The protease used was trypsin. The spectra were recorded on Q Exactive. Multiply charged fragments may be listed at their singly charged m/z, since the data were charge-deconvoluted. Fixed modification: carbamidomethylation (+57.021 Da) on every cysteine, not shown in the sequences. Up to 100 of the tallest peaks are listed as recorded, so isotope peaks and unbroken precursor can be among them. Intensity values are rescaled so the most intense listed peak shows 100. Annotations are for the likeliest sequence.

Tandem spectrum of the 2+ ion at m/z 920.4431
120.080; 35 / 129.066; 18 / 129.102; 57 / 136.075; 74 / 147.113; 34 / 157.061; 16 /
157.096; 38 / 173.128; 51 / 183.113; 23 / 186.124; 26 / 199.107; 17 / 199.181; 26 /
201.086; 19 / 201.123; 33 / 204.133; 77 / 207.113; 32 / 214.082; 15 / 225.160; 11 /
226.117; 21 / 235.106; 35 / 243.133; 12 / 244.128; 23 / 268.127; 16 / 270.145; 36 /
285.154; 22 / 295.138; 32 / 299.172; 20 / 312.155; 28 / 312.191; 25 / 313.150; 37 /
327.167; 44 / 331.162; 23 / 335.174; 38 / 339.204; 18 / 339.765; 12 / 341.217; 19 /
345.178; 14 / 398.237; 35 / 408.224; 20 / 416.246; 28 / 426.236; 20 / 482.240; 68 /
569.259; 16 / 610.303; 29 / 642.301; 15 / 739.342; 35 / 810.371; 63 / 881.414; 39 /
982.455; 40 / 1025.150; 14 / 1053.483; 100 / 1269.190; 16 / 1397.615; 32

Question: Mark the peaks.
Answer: 147.113 [y1 +K] | 204.133 [y2 +G] | 335.174 [y3 +M] | 482.240 [y4 +F] | 610.303 [y5 +Q] | 739.342 [y6 +E] | 810.371 [y7 +A] | 881.414 [y8 +A] | 982.455 [y9 +T] | 1053.483 [y10 +A] | 157.096 [b2 +VG] | 244.128 [b3 +S] | 331.162 [b4 +S] | 186.124 [y2-H2O] | 226.117 [b3-H2O] | 313.150 [b4-H2O] | 426.236 [b5-H2O] | 129.102 [a2] | 173.128 [int. SI-CO] | 183.113 [int. SI-H2O] | 201.086 [int. AE] | 201.123 [int. SI] | 243.133 [int. IE] | 345.178 [int. GSSI] | 120.080 [imm F]

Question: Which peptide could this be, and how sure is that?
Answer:
#1 VGSSIEDVATAAEQFMGK [99%]

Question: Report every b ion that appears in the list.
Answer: b2, b3 and b4.

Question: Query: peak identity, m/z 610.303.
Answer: The ion at m/z 610.303 is y5, corresponding to the last 5 residues (QFMGK), charge 1+.